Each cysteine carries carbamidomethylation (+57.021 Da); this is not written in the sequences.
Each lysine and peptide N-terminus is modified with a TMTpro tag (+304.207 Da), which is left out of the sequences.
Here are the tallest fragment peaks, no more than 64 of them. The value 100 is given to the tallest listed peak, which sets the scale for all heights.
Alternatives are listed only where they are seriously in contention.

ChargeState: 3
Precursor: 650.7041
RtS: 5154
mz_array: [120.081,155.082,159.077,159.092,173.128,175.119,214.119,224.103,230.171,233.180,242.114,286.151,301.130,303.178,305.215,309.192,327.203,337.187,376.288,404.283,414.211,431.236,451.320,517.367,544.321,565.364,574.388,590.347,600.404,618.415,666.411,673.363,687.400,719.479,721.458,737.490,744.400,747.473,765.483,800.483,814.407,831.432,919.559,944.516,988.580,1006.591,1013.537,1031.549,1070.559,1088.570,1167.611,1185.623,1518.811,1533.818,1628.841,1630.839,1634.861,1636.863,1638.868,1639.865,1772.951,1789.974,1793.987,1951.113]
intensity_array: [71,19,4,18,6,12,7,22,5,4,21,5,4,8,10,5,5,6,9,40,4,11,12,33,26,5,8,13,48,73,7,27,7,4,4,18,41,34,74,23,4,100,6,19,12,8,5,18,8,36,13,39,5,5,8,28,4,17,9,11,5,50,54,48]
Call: VITFPGSLSAELQQR
Probability correct: 0.99
Calculated mass: 1949.0907 Da
Mass error: -0.1 ppm
Share of listed intensity explained: 70%
Bond coverage: 14 of 14
Species: Rattus norvegicus
Precursor neutral mass: 1949.090 Da
Labelled peaks: 120.081 immonium F, 155.082 internal PG, 159.077 internal SA, 175.119 y1+, 224.103 internal PGS-H2O, 242.114 internal PGS, 286.151 y2-NH3+, 303.178 y2+, 305.215 cleaved tag, 337.187 y5++, 376.288 a1+, 404.283 b1+, 414.211 y3-NH3+, 431.236 y3+, 517.367 b2+, 544.321 y4+, 600.404 b3-H2O+, 618.415 b3+, 673.363 y5+, 737.490 a4+, 744.400 y6+, 747.473 b4-H2O+, 765.483 b4+, 814.407 y7-NH3+, 831.432 y7+, 919.559 b6+, 944.516 y8+, 988.580 b7-H2O+, 1006.591 b7+, 1013.537 y9-H2O+, 1031.549 y9+, 1070.559 y10-H2O+, 1088.570 y10+, 1167.611 y11-H2O+, 1185.623 y11+

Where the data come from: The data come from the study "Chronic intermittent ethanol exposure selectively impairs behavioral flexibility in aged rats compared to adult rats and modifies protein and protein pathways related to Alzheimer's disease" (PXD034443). The biological source of the sample is Rattus norvegicus. Proteolysis was carried out with trypsin. The instrument used was Q Exactive HF.